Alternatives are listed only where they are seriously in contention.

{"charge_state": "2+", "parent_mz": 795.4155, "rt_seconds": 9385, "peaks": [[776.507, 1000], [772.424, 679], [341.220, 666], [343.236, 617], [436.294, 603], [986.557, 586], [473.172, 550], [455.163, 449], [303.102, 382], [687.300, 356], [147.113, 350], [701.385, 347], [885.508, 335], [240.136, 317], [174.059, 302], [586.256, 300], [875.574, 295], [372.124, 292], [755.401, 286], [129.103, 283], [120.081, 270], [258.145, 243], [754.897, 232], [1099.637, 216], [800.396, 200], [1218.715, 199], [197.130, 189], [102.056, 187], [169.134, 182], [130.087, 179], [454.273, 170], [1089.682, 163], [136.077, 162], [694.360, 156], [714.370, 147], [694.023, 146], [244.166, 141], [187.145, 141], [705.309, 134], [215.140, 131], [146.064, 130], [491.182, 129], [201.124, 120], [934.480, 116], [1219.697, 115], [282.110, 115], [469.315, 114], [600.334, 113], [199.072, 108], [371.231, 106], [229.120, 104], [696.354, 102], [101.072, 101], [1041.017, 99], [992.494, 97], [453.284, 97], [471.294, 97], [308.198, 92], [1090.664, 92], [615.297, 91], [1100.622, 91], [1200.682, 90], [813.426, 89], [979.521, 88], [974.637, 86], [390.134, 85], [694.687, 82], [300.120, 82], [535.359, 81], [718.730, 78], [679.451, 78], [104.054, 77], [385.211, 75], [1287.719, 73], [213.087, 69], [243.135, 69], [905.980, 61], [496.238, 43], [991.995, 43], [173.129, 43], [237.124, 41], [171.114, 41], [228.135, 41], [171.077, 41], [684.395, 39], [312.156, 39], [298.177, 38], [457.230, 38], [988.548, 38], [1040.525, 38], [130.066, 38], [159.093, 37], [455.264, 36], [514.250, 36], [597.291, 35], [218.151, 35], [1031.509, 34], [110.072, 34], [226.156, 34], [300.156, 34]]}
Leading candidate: [Acetyl]-MESTLTLATEQPVK
Probability: 99%
PTMs: acetylation on the N-terminus | Monoisotopic mass: 1588.8018 Da | Cleavages seen: 12 of 13 | Protein: Ectonucleotide pyrophosphatase/phosphodiesterase family member 3 (ENPP3, O14638) | Protein positions: 1-14 | Measured neutral mass: 1588.816 Da | Stretches of unproven order: P12-V13
Identified fragments:
101.07 → imm Q
102.06 → imm E
104.05 → imm M
129.10 → y1-H2O+
130.09 → y1-NH3+
146.06 → a1+
147.11 → y1+
169.13 → internal PV-CO
174.06 → b1+
187.15 → internal TL-CO
197.13 → internal PV
215.14 → internal TL
303.10 → b2+
343.24 → y3+
372.12 → b3-H2O+
390.13 → b3+
453.28 → y4-H2O+
454.27 → y4-NH3+
471.29 → y4+
473.17 → b4-H2O+
491.18 → b4+
586.26 → b5-H2O+
600.33 → y5+
687.30 → b6-H2O+
701.39 → y6+
705.31 → b6+
755.40 → y7-NH3+
772.42 → y7+
800.40 → b7-H2O+
885.51 → y8+
986.56 → y9+
1099.64 → y10+
1200.68 → y11+
1287.72 → y12+

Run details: organism=Homo sapiens. Sample conditions: method: Q Exactive, LC-MS/MS. Digestion protease: trypsin. The technique used to fragment the peptides was HCD.